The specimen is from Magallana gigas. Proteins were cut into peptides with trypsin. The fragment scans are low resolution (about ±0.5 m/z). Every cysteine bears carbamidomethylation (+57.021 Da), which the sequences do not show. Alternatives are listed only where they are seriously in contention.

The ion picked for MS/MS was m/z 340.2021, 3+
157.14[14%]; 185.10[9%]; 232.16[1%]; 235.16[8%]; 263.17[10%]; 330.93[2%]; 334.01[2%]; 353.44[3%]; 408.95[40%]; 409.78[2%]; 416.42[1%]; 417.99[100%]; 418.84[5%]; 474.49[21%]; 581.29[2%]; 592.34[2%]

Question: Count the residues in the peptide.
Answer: Peptide length = 9 residues.

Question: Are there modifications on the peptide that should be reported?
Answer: No, nothing to report.

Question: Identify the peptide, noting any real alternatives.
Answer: ALELGYKPK [confident]

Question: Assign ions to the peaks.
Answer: y5 = 592.34, y6++ +L = 353.44, y7++ +E = 417.99, y8++ +L = 474.49, b2 +AL = 185.10, y7-H2O++ = 408.95, a2 = 157.14

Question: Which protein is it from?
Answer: acetyl-CoA C-acyltransferase (A0A8W8KQB7), residues 319 to 327; number of other genes with the same peptide: 2.

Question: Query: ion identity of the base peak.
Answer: The peak at m/z 417.99 comes from y7++, that is, the last 7 residues (ELGYKPK), charge 2+.

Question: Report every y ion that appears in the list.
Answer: y5, y6, y7 and y8.